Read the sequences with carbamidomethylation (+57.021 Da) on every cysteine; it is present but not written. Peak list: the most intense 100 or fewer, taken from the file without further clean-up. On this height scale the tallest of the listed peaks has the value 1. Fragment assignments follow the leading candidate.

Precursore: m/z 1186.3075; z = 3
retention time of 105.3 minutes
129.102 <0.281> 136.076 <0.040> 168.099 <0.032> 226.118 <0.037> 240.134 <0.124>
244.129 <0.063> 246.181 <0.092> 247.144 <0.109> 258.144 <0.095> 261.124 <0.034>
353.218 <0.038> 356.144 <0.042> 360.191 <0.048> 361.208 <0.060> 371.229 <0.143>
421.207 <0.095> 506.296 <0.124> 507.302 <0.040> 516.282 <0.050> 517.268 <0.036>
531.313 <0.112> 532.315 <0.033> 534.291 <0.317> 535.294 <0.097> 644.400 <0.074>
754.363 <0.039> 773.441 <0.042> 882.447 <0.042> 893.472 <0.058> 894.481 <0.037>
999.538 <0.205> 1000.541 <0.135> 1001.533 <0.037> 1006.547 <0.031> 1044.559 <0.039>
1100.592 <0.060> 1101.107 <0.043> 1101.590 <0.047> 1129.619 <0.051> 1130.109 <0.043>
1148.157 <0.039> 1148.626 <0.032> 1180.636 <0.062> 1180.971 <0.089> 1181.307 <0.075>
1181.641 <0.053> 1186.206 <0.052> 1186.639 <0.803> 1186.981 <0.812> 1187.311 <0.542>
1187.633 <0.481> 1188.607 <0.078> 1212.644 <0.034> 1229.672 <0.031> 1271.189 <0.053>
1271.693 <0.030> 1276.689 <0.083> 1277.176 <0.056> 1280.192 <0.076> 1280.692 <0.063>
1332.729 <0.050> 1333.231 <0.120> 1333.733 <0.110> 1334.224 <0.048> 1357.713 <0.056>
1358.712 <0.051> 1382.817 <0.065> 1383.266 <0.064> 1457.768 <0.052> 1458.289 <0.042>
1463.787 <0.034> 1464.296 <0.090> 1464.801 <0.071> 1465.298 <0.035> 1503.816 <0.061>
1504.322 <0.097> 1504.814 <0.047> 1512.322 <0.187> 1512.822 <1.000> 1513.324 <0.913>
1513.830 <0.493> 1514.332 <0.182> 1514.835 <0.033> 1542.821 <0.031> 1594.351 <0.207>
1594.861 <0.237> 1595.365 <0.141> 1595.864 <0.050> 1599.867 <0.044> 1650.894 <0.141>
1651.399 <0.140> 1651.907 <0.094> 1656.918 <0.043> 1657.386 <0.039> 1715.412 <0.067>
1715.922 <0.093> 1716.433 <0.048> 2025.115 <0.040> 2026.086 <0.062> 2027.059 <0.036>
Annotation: {"246.181": "y2 +KV", "361.208": "y3 +D", "531.313": "y5 +GL", "644.400": "y6 +L", "773.441": "y7 +E", "999.538": "y9 +PE", "1100.592": "y10 +T", "1357.713": "y13 +GIS", "2025.115": "y19", "1332.729": "y24 2+", "1512.322": "y27 2+ +PYV", "258.144": "b2 +KE", "371.229": "b3 +I", "534.291": "b4 +Y", "893.472": "b7 +PYV", "1006.547": "b8 +I", "1503.816": "y27-NH3 2+", "240.134": "b2-H2O", "353.218": "b3-H2O", "516.282": "b4-H2O", "517.268": "b4-NH3", "1271.189": "b22-NH3 2+", "506.296": "a4", "1180.636": "prec-NH3 3+", "356.144": "PEE internal", "360.191": "PYV internal", "136.076": "immonium Y", "507.302": "a4 isotope", "532.315": "y5 isotope", "535.294": "b4 isotope", "894.481": "b7 isotope", "1000.541": "y9 isotope", "1101.590": "y10 isotope", "1180.971": "prec-NH3 3+ isotope", "1181.307": "prec-NH3 3+ 2nd isotope", "1181.641": "prec-NH3 3+ 3rd isotope", "1271.693": "b22-NH3 2+ isotope", "1333.231": "y24 2+ isotope", "1333.733": "y24 2+ 2nd isotope", "1334.224": "y24 2+ 3rd isotope", "1358.712": "y13 isotope", "1504.322": "y27-NH3 2+ isotope", "1504.814": "y27-NH3 2+ 2nd isotope"}
Shortlist: {"KEIYPYVIQELRPTLNELGISTPEELGLDKV": "confident"}
Modified residues: none | Monoisotopic mass: 3555.9076 Da | Matched intensity: 28% | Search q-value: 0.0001 | Protein: Cytochrome c oxidase subunit 5A, mitochondrial (COX5A, P20674) | Protein positions: 120-150 | Order taken from the database: K1-E2, P5-V7, Q9-R12, P13-L18, G19-S21, P23-E24, G27-L28, K30-V31

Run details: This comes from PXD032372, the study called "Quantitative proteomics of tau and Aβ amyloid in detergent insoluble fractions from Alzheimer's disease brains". organism=Homo sapiens. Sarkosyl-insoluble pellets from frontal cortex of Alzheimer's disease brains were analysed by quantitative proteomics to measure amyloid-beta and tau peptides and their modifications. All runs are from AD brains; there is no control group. Sample conditions: material: frontal cortex; clinical group: Alzheimer's disease. Proteolysis: Lys-N. For these measurements the instrument was Orbitrap Eclipse and fragmentation was done by HCD.